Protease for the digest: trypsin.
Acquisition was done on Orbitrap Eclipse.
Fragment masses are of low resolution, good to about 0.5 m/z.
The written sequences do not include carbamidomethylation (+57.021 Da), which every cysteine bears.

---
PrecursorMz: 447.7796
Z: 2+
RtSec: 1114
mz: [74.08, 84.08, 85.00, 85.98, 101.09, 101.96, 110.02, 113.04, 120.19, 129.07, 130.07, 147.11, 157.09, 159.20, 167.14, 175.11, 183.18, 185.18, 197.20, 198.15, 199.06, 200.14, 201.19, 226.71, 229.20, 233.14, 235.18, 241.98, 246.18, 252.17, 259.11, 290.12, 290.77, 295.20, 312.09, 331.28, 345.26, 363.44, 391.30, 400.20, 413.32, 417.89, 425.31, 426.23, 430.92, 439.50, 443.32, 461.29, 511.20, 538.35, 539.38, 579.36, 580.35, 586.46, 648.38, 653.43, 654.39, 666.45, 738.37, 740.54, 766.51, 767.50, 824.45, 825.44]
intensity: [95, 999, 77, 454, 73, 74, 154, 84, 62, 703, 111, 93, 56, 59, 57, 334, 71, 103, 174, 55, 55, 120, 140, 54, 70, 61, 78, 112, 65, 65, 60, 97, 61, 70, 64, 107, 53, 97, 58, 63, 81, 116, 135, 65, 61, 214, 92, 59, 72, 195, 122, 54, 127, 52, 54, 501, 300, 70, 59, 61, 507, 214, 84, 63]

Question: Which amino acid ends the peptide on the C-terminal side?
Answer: R, that is, arginine.

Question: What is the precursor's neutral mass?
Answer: With 1.00728 as the proton mass, (m/z − 1.00728) × 2 = 893.545 Da.

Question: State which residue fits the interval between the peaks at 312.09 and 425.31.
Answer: Peak-to-peak difference 113.22; matches leucine or isoleucine (L/I), residue mass 113.08.

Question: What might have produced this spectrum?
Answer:
  KLDLLHR (prob. 99%)

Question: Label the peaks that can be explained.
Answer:
m/z 85.98: imm. L/I
m/z 101.09: a1+
m/z 110.02: imm. H
m/z 157.09: y1-H2O+
m/z 175.11: y1+
m/z 295.20: y2-NH3+
m/z 312.09: y2+
m/z 425.31: y3+
m/z 538.35: y4+
m/z 653.43: y5+
m/z 766.51: y6+
m/z 767.50: y6+ M+1